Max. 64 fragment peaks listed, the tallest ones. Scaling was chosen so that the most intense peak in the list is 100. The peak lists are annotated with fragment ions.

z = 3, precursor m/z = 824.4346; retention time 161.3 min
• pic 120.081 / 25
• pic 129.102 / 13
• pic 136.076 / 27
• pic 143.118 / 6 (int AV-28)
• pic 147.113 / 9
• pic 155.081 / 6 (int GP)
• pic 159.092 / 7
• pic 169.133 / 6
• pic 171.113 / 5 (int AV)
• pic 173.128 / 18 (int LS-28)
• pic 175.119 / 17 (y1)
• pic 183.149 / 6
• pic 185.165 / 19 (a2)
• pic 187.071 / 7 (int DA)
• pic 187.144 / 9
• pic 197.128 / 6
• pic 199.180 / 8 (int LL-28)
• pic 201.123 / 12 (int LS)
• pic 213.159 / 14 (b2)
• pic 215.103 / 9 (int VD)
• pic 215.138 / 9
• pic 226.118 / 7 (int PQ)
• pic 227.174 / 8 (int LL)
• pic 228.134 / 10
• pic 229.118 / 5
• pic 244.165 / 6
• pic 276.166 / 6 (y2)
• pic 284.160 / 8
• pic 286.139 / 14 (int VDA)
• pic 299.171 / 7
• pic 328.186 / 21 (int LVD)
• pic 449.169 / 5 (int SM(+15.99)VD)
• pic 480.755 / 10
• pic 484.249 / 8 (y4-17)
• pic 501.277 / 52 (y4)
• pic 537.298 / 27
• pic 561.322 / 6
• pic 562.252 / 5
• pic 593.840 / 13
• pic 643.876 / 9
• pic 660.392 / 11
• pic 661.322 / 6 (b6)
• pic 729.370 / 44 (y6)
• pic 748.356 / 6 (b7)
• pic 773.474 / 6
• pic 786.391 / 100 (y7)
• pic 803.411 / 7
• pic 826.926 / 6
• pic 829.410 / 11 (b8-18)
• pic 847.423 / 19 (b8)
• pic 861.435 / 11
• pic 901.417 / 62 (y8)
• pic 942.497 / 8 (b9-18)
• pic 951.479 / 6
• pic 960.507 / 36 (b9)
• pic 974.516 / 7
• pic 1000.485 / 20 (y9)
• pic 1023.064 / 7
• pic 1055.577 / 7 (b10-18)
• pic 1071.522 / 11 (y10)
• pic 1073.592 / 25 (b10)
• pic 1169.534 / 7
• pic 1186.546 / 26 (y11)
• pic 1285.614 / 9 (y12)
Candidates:
1. VLSM(+15.99)VDSVLLLVDAVDGPMPQTR - 99%
Modifications: oxidation on M4
Elemental formula: C107H183N27O35S2
Error: +0.3 ppm
Backbone bonds with an ion: 16 of 22
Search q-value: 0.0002
Observed mass: 2470.282 Da
Order not fixed by the main ion series: V1-L2, S3-D6, P18-M19, P20-Q21

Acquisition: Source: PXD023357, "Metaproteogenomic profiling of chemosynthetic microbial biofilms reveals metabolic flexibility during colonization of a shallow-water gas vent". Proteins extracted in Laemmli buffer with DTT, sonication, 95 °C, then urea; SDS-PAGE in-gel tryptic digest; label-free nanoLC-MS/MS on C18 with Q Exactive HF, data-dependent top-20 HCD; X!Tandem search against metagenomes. Sample details: organism: microbial mat metagenome (Epsilon- and Gammaproteobacteria); material: filamentous microbial biofilm; setting: shallow-water marine gas vent, about 3 m depth; extract: total protein, Laemmli buffer and urea, in-gel trypsin digest; method: label-free nanoLC-MS/MS, C18, Q Exactive HF, data-dependent acquisition. Enzyme: trypsin.